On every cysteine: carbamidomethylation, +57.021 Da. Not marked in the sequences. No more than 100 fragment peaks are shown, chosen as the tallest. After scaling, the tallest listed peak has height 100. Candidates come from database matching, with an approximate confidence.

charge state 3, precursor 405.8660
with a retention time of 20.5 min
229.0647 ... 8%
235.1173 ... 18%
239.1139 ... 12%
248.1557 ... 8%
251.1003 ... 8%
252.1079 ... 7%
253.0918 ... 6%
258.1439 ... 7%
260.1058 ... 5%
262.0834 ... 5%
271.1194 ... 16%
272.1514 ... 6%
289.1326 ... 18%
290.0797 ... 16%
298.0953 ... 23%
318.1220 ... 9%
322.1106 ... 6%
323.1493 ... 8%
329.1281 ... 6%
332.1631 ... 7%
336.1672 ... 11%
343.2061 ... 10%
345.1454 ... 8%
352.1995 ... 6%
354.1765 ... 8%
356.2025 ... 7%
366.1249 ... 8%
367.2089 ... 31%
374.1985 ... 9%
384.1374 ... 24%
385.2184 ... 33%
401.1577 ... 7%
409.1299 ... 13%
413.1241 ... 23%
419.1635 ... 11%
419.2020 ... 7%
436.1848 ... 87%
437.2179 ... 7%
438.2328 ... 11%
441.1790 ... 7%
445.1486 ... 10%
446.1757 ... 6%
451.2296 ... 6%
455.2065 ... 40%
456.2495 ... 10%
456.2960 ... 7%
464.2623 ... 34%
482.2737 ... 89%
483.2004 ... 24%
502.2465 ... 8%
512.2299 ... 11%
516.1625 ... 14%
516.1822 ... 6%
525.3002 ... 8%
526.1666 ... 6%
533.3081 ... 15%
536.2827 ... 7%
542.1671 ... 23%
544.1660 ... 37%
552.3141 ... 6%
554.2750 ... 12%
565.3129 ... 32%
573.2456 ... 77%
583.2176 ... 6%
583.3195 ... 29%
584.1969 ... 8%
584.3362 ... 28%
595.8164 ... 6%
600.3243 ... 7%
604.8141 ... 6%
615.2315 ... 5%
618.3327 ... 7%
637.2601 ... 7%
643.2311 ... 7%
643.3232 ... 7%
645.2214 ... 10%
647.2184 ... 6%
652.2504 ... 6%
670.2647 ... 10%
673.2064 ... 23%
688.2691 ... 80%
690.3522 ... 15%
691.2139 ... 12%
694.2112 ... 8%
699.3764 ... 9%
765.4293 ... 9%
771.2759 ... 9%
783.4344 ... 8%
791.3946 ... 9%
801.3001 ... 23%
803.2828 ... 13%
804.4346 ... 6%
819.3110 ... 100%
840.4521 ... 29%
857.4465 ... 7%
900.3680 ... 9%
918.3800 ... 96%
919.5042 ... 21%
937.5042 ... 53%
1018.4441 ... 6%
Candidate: VVVVMDHCEK, probability 0.99
Modified residues: only the fixed ones
Chemical formula: C51H86N14O16S2
Matched intensity: 36%
Cleavages seen: 5 of 9
Protein: Succinyl-CoA:3-ketoacid-coenzyme A transferase subunit B (CCNA_00207, A0A0H3C682)
Position in protein: 139-148
Protein's organism: Caulobacter vibrioides
Precursor neutral mass: 1214.576 Da
Fragment ions: 819.3110 = y6, 918.3800 = y7, 436.1848 = y3, 688.2691 = y5, 573.2456 = y4, 544.1660 = internal MDHC, 483.2004 = internal VMDH, 542.1671 = internal DHCE, 413.1241 = internal DHC, 801.3001 = y6-H2O, 419.1635 = y3-NH3, 670.2647 = y5-H2O, 900.3680 = y7-H2O, 258.1439 = y2-H2O, 401.1577 = y6-H2O²⁺
Probably mixed in: GQVLCKPGSITPHTK (4+, m/z 406.47): 385.2184 = y3, 482.2737 = y4, 583.3195 = y5, 783.4344 = y7, 840.4521 = y8, 937.5042 = y9

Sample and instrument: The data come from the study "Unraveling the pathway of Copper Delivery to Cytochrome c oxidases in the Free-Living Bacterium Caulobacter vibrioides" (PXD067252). The sample material stems from Caulobacter vibrioides NA1000. Recorded for this sample: strain: NA1000; material: whole cells. Digestion enzyme: trypsin. Acquisition instrument: timsTOF Pro.